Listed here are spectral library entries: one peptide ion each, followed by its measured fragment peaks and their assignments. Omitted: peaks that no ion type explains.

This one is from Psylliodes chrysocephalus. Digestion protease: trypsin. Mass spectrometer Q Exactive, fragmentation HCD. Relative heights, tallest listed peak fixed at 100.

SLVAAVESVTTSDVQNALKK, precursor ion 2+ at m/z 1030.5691
147.113	9	y1
173.128	14	a2
201.124	37	b2
242.150	20	internal VAA
275.207	14	y2
300.191	45	b3
353.220	22	b4-H2O
371.231	38	b4
414.272	21	a5
424.255	45	b5-H2O
442.266	80	b5
523.326	17	b6-H2O
541.336	36	b6
573.374	14	y5
670.378	16	b7
701.439	13	y6
739.397	21	b8-H2O
757.410	12	b8
800.503	19	y7
809.935	11	y15 2+
838.469	13	b9-H2O
845.451	16	y16 2+
880.969	18	y17 2+
915.538	13	y8
930.504	15	y18 2+
1002.559	27	y9
1103.603	35	y10
1204.651	100	y11
1303.714	33	y12
1390.751	65	y13
1501.778	14	y14-H2O
1519.796	83	y14
1618.868	42	y15
1689.907	22	y16
1760.956	14	y17
Chance of being right: 0.99

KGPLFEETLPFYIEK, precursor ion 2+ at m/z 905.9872
129.102	45	y1-H2O
130.086	21	y1-NH3
136.076	61	Y immonium
147.113	41	y1
183.149	19	internal PL-CO
211.144	16	internal PL
243.134	23	internal IE
245.129	20	internal PF
258.144	62	y2-H2O
276.155	66	y2
389.240	54	y3
396.261	18	b4
408.191	28	internal PFY
543.332	15	b5
552.303	33	y4
556.803	24	b10 2+
630.336	16	b11 2+
711.868	15	b12 2+
796.424	82	y6
813.424	19	y13 2+
896.977	17	precursor-H2O 2+
897.481	24	precursor-H2O 2+ 13C
997.543	16	b9-H2O
1010.559	24	y8
1015.546	100	b9
1139.592	26	y9
1259.664	52	b11
1268.635	32	y10
1415.710	35	y11
1422.732	47	b12
1535.817	25	b13
1664.863	16	b14
Chance of being right: 0.99

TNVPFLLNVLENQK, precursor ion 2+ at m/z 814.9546
120.081	2	F immonium
129.102	8	y1-H2O
147.113	3	y1
188.103	4	a2
199.072	4	b2-NH3
216.098	100	b2
217.134	12	internal PF-CO
245.129	17	internal PF
287.171	3	a3
315.166	14	b3
358.212	14	internal PFL
372.189	2	y3-NH3
389.214	8	y3
471.297	4	internal PFLL
518.256	7	y4
585.339	3	internal PFLLN
631.341	11	y5
657.875	23	y11 2+
684.407	6	internal PFLLNV
707.409	4	y12 2+
730.410	5	y6
844.452	16	y7
957.536	16	y8
1070.622	12	y9
1217.686	7	y10
1297.718	3	y11-NH3
1314.741	43	y11
Chance of being right: 0.99

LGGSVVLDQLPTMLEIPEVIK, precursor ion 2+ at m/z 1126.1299
297.155	8	b4-H2O
301.151	9	internal GGSV
315.167	6	b4
326.171	10	internal PEV
357.176	6	internal LDQ
386.240	12	a5
396.224	18	b5-H2O
414.236	16	b5
439.257	6	internal IPEV
485.310	11	a6
495.293	17	b6-H2O
513.307	17	b6
572.274	13	internal PTMLE
585.361	80	y5
608.378	7	b7-H2O
626.390	8	b7
685.360	17	internal PTMLEI
698.445	14	y6
741.417	7	b8
827.490	9	y7
851.462	9	b9-H2O
869.472	16	b9
940.575	7	y8
964.545	7	b10-H2O
982.557	15	b10
1269.712	100	y11
1382.794	19	y12
1493.828	6	y13-NH3
1510.856	11	y13
1625.879	26	y14
1738.965	23	y15
1838.042	9	y16
Chance of being right: 0.99